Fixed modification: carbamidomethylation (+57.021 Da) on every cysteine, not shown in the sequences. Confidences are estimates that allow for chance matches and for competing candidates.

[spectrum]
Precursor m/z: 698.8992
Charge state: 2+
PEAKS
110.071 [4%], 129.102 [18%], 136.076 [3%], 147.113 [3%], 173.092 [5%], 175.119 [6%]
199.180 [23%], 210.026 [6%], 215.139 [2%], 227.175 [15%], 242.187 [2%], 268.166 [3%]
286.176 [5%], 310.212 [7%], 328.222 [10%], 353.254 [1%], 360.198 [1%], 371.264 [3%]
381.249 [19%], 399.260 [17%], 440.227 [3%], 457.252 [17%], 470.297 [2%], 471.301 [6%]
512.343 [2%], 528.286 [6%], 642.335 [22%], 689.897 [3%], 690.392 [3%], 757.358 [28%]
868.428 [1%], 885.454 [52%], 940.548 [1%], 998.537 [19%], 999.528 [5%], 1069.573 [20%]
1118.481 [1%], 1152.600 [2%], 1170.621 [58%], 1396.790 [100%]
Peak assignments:
175.12	y1 +R
360.20	y3 +GQ
457.25	y4 +P
528.29	y5 +A
642.34	y6 +N
757.36	y7 +D
885.45	y8 +K
998.54	y9 +I
1069.57	y10 +A
1170.62	y11 +T
227.18	b2 +LI
328.22	b3 +T
399.26	b4 +A
512.34	b5 +I
940.55	b9
440.23	y4-NH3
868.43	y8-NH3
310.21	b3-H2O
381.25	b4-H2O
199.18	a2
371.26	a4
689.90	p-H2O(2+)
690.39	p-NH3(2+)
1396.79	p
173.09	int. TA
215.14	int. IT
242.19	int. IK
268.17	int. ITA-H2O
286.18	int. ITA
Proposed sequence: LITAIKDNAPGQR
Probability correct: 99%
Calculated monoisotopic mass: 1395.7834 Da
Backbone bonds with an ion: 10 of 12
Protein match: Talin (NEMVEDRAFT_v1g159935, A7RL15)

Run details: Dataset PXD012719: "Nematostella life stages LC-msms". Biological source: Nematostella vectensis. The peptides result from digestion with trypsin. Analysis was carried out on Q Exactive. Fragment peaks have been charge-reduced to 1+ wherever their charge could be determined.